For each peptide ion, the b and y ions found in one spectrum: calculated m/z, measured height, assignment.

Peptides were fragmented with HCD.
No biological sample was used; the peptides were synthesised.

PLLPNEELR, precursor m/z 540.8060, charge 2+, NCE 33
175.119 21 y1
211.144 59 b2
288.203 15 y2
324.228 9 b3
379.196 12 y6++
417.246 3 y3
435.738 4 y7++
546.288 4 y4
660.331 5 y5
757.384 100 y6
870.468 34 y7
983.552 11 y8

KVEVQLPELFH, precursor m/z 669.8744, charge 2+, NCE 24
156.077 100 y1
228.171 16 b2
303.145 32 y2
357.213 12 b3
416.229 11 y3
456.282 15 b4
462.263 1 b8++
518.805 2 b9++
545.272 2 y4
584.340 9 b5
605.827 3 y10++
642.325 69 y5
697.424 39 b6
755.409 22 y6
794.477 1 b7
883.467 14 y7
923.520 8 b8
982.536 14 y8
1036.604 16 b9
1111.578 26 y9
1183.672 35 b10
1210.647 10 y10

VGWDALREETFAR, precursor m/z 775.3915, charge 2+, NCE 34
157.097 2 b2
175.119 50 y1
246.156 5 y2
393.224 4 y3
454.733 4 y7++
458.203 6 b4
494.272 18 y4
511.275 2 y8++
529.241 3 b5
546.793 100 y9++
579.283 5 b10++
604.307 7 y10++
623.315 12 y5
642.325 3 b6
697.347 6 y11++
725.857 5 y12++
752.357 15 y6
798.426 5 b7
927.468 6 b8
1056.511 13 b9
1092.580 3 y9
1157.559 9 b10
1304.627 5 b11
1375.664 13 b12
1393.686 6 y11

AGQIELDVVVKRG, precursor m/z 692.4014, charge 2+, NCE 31
129.066 11 b2
232.140 8 y2
257.124 97 b3
360.235 18 y3
370.208 20 b4
443.279 5 y8++
459.304 22 y4
499.251 17 b5
507.801 6 y9++
558.372 28 y5
564.343 23 y10++
612.335 6 b6
628.372 13 y11++
654.885 3 b12++
656.883 17 y12++
657.441 36 y6
727.362 7 b7
772.468 59 y7
826.430 4 b8
885.552 64 y8
925.499 3 b9
1014.594 100 y9
1024.567 3 b10
1127.678 42 y10

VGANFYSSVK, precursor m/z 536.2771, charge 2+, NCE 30
147.113 13 y1
157.097 49 b2
228.134 11 b3
246.181 4 y2
333.213 10 y3
342.177 6 b4
365.692 1 y6++
420.245 28 y4
422.714 3 y7++
458.232 1 y8++
489.246 3 b5
583.309 49 y5
730.377 40 y6
826.373 2 b8
844.420 42 y7
915.457 33 y8
972.479 100 y9

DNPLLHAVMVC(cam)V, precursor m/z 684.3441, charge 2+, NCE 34
118.086 6 y1
230.077 9 b2
278.117 100 y2
327.130 3 b3
377.185 7 y3
430.735 4 b8++
440.214 8 b4
496.255 4 b9++
508.226 2 y4
553.298 5 b5
690.357 9 b6
761.394 18 b7
860.462 25 b8
991.503 24 b9
1090.571 12 b10
1138.611 1 y10

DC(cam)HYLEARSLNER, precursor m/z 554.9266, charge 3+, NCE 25
175.119 11 y1
276.065 14 b2
413.124 21 b3
423.233 100 y7++
487.754 11 y8++
523.230 2 b8++
531.289 1 y4
544.296 43 y9++
566.746 2 b9++
576.187 10 b4
618.321 3 y5
625.828 79 y10++
689.271 4 b5
694.357 86 y11++
744.830 9 b12++
818.314 19 b6

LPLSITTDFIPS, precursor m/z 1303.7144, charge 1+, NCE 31
203.103 12 y2
211.144 28 b2
324.228 10 b3
411.260 61 b4
524.344 27 b5
578.282 36 y5
625.392 24 b6
841.467 100 b8
988.535 85 b9
1101.619 34 b10

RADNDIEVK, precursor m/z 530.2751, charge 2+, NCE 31
147.113 46 y1
246.181 51 y2
286.625 2 b5++
343.172 11 b3
375.224 5 y3
407.688 3 b7++
488.308 12 y4
572.242 50 b5
685.326 22 b6
717.378 4 y6
814.369 100 b7
913.437 33 b8

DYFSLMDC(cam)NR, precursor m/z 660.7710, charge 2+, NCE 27
175.119 6 y1
279.098 68 b2
404.676 3 y6++
426.166 17 b3
449.193 21 y3
513.198 10 b4
521.726 9 y8++
564.219 37 y4
695.260 94 y5
808.344 43 y6
895.376 100 y7
1042.444 44 y8

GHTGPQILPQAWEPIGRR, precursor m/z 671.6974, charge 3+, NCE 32
175.119 13 y1
195.088 100 b2
296.135 28 b3
299.693 12 y5++
353.157 6 b4
364.214 1 y6++
457.254 2 y7++
492.772 2 y8++
578.268 3 b6
598.378 15 y5
605.328 22 y10++
661.870 15 y11++
691.352 4 b7
718.412 10 y12++
727.421 3 y6
782.441 5 y13++
804.436 4 b8
830.968 44 y14++
859.478 97 y15++
901.489 20 b9
910.002 97 y16++
913.500 3 y7
984.537 2 y8
1100.585 1 b11
1209.649 8 y10
1322.733 1 y11

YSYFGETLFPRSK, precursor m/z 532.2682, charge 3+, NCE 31
244.153 4 y4++
251.103 38 b2
317.687 8 y5++
390.246 4 y3
414.166 2 b3
424.753 8 y7++
487.299 100 y4
489.274 4 y8++
517.785 25 y9++
591.319 46 y10++
634.367 81 y5
672.851 27 y11++
716.367 25 y12++
747.451 35 y6
848.499 38 y7
977.541 10 y8
1034.563 50 y9
1181.631 15 y10

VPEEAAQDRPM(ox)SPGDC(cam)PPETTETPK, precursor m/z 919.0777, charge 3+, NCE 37
147.113 19 y1
197.128 19 b2
244.166 100 y2
326.171 11 b3
345.213 30 y3
451.727 5 y8++
455.214 10 b4
474.256 5 y4
500.253 16 y9++
526.251 10 b5
575.304 10 y5
597.288 3 b6
676.351 14 y6
714.819 4 y13++
758.335 4 y14++
798.852 3 b15++
840.373 3 b8
878.867 6 b16++
880.379 3 y16++
902.447 20 y8
958.430 5 y17++
996.474 3 b9
999.499 39 y9
1015.943 2 y18++
1079.973 2 y19++
1115.491 7 y20++
1151.010 5 y21++
1159.530 17 y10
1215.531 5 y22++
1274.557 3 y11
1280.052 4 y23++
1327.595 2 b12
1331.578 2 y12
1428.631 5 y13
1515.663 2 y14
1596.696 3 b15